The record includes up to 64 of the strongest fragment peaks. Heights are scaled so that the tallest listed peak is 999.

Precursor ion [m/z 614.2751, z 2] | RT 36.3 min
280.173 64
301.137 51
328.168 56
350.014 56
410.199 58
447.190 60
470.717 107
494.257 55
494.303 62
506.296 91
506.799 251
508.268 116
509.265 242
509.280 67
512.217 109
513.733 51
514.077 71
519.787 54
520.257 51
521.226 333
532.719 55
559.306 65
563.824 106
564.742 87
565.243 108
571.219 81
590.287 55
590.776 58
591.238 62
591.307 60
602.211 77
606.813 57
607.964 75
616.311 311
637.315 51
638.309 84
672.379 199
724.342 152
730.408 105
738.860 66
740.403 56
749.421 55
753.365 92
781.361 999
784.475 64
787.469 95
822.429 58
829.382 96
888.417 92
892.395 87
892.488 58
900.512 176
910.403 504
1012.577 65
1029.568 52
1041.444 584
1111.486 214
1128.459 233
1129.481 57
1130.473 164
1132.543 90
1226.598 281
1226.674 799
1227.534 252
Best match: VSMEGSEWFR
Probability correct: 0.99
Other candidates: none
Chemical formula: C54H78N14O17S | Cleavages seen: 7 of 9 | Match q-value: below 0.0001 | From protein: DEAD-box RNA helicase-like protein (CCNA_01546, A0A0H3C896) | Location: 466-475
Assigned peaks:
280.173 64 ?
301.137 51 ?
328.168 56 ?
350.014 56 ?
410.199 58 ?
447.190 60 b4
470.717 107 ?
494.257 55 ?
494.303 62 ?
506.296 91 ?
506.799 251 ?
508.268 116 y3
509.265 242 ?
509.280 67 ?
512.217 109 y8-H2O++
513.733 51 ?
514.077 71 ?
519.787 54 ?
520.257 51 ?
521.226 333 y8++
532.719 55 ?
559.306 65 ?
563.824 106 ?
564.742 87 y9++
565.243 108 y9++ 13C
571.219 81 ?
590.287 55 ?
590.776 58 ?
591.238 62 b6
591.307 60 ?
602.211 77 ?
606.813 57 ?
607.964 75 ?
616.311 311 ?
637.315 51 ?
638.309 84 ?
672.379 199 ?
724.342 152 y5
730.408 105 ?
738.860 66 ?
740.403 56 ?
749.421 55 ?
753.365 92 ?
781.361 999 y6
784.475 64 ?
787.469 95 ?
822.429 58 ?
829.382 96 ?
888.417 92 ?
892.395 87 y7-H2O
892.488 58 ?
900.512 176 ?
910.403 504 y7
1012.577 65 ?
1029.568 52 ?
1041.444 584 y8
1111.486 214 ?
1128.459 233 ?
1129.481 57 ?
1130.473 164 ?
1132.543 90 ?
1226.598 281 ?
1226.674 799 ?
1227.534 252 ?

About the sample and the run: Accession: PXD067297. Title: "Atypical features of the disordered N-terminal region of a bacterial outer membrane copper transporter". The sample under study is from Caulobacter vibrioides NA1000. Experimental condition: strain: NA1000; medium: PYE. The peptides come from proteins digested with trypsin. What were the spectra measured on? timsTOF Pro.